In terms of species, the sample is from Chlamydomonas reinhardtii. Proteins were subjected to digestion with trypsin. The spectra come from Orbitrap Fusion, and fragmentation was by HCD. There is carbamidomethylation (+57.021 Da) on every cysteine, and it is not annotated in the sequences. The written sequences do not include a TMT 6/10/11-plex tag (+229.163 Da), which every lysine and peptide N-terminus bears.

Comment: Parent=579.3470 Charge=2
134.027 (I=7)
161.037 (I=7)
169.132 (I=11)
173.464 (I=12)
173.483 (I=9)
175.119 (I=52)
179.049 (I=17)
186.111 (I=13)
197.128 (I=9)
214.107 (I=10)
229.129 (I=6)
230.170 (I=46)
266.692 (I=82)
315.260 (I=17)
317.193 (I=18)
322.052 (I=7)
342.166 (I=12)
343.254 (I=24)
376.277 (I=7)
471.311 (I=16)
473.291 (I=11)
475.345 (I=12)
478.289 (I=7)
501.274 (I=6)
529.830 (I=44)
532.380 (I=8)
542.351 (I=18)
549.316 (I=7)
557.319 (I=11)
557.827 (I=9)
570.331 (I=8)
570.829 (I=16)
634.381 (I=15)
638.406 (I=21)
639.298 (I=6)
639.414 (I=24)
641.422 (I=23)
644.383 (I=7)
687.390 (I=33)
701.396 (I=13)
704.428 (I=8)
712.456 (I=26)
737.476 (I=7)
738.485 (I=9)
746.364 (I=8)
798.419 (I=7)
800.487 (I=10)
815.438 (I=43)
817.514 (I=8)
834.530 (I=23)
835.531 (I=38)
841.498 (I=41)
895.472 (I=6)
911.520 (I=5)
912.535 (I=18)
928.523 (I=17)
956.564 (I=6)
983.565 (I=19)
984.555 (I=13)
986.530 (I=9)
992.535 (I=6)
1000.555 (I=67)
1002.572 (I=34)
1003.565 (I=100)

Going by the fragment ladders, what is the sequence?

The precursor is at m/z 579.3470, its charge is 2+, and its neutral mass is 1156.679 Da.

y series, read from the C-terminus, beginning at water plus a proton (19.018):
y1 175.119: +156.101 = R
y3 317.193: +142.074 = possibly A + A
y 815.438: +498.245 = an open gap
MH+ - last y ion: 342.25 = L/I with the terminal +229.16

The b ladder begins at 1.007 (a proton) and is read from the N-terminus:
b1 343.254: +342.247 = L/I with the terminal +229.16
b2 471.311: +128.057 = Q
b3 542.351: +71.040 = A
b4 641.422: +99.071 = V
b5 712.456: +71.034 = A
b6 841.498: +129.042 = E
b7 912.535: +71.037 = A
b8 983.565: +71.030 = A
Difference between MH+ less water and the last b ion: 156.11 = R

Result: IQAVAEAAR, 1156.677 Da (calculated). Caveat: nothing in these steps tells L from I.

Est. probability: 99%
Matched peaks: 175.119: y1, 229.129: y2-NH3, 230.170: intact tag, 315.260: a1, 317.193: y3, 343.254: b1, 471.311: b2, 542.351: b3, 570.829: p-NH3(2+), 641.422: b4, 712.456: b5, 798.419: y8-NH3, 815.438: y8, 841.498: b6, 912.535: b7, 983.565: b8